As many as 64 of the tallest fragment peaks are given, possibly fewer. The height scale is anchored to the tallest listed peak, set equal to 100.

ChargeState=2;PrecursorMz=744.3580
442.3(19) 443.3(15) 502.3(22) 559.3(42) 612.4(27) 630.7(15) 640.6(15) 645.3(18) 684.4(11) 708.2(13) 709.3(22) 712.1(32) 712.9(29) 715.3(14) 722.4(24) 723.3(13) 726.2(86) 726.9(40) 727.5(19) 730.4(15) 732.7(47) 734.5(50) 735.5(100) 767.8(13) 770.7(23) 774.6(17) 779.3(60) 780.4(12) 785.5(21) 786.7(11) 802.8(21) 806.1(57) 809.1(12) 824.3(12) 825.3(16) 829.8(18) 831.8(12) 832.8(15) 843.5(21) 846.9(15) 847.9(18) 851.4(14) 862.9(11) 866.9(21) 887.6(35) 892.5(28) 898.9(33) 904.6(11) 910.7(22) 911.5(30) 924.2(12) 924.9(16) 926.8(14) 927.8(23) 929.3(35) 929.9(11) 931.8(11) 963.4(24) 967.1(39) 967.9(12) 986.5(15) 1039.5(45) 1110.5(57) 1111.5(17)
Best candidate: YTIAM[Oxidation]LGYGPEEK
Est. probability: 0.99
PTMs: oxidation on M5
Share of listed intensity explained: 32%
Bonds covered: 8 of 12
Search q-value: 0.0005
Measured neutral mass: 1486.701 Da
Matched peaks: 502.3 is y4 | 559.3 is y5 | 612.4 is y11(2+) | 709.3 is b6 | 722.4 is y6 | 723.3 is y6 13C | 735.5 is precursor-H2O(2+) | 779.3 is y7 | 780.4 is y7 13C | 892.5 is y8 | 911.5 is b8-H2O | 986.5 is b9 | 1039.5 is y9 | 1110.5 is y10 | 1111.5 is y10 13C

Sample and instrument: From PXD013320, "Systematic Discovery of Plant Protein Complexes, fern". The origin of the sample is Ceratopteris richardii. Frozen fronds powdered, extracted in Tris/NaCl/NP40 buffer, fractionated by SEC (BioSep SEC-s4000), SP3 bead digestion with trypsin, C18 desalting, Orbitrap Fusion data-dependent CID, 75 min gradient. Digestion of the proteins employed trypsin. Analysis was carried out on Orbitrap Fusion. MS2 resolution: low (0.5 m/z tolerance).